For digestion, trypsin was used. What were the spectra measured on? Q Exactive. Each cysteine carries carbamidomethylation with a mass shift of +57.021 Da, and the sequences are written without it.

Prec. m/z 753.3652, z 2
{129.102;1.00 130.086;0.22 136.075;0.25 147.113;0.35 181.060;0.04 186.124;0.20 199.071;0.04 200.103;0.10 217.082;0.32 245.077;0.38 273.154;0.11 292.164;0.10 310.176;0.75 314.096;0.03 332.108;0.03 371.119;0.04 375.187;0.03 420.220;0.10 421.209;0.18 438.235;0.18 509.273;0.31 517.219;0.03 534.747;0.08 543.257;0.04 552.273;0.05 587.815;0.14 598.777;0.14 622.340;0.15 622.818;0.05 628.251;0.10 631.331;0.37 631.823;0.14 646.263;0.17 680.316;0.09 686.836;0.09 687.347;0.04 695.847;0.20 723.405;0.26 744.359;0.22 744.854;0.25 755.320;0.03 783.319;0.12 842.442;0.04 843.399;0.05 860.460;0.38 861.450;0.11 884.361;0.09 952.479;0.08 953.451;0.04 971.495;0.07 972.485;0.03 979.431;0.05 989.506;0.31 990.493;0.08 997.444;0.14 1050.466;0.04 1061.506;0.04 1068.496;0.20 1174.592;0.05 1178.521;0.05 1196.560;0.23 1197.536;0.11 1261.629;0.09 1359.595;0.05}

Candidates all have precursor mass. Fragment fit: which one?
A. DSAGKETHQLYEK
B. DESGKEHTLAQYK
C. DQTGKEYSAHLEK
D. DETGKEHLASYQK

B, that is, DESGKEHTLAQYK.

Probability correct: 0.99
Fragment annotation:
m/z 129.102: y(1)-H2O
m/z 130.086: y(1)-NH3
m/z 136.075: Imm-Y
m/z 147.113: y(1)
m/z 186.124: internal GK
m/z 200.103: internal AQ
m/z 217.082: a(2)
m/z 245.077: b(2)
m/z 273.154: internal SGK
m/z 292.164: y(2)-H2O
m/z 310.176: y(2)
m/z 314.096: b(3)-H2O
m/z 332.108: b(3)
m/z 371.119: b(4)-H2O
m/z 420.220: y(3)-H2O
m/z 421.209: y(3)-NH3
m/z 438.235: y(3)
m/z 509.273: y(4)
m/z 517.219: b(5)
m/z 534.747: b(10)(2+)
m/z 587.815: y(10)(2+)
m/z 598.777: b(11)(2+)
m/z 622.818: y(11)-NH3(2+)
m/z 628.251: b(6)-H2O
m/z 631.331: y(11)(2+)
m/z 646.263: b(6)
m/z 680.316: b(12)(2+)
m/z 686.836: y(12)-H2O(2+)
m/z 687.347: y(12)-NH3(2+)
m/z 695.847: y(12)(2+)
m/z 723.405: y(6)
m/z 744.359: p-H2O(2+)
m/z 744.854: p-NH3(2+)
m/z 783.319: b(7)
m/z 842.442: y(7)-H2O
m/z 860.460: y(7)
m/z 884.361: b(8)
m/z 971.495: y(8)-H2O
m/z 972.485: y(8)-NH3
m/z 979.431: b(9)-H2O
m/z 989.506: y(8)
m/z 997.444: b(9)
m/z 1050.466: b(10)-H2O
m/z 1068.496: b(10)
m/z 1178.521: b(11)-H2O
m/z 1196.560: b(11)
m/z 1261.629: y(11)
m/z 1359.595: b(12)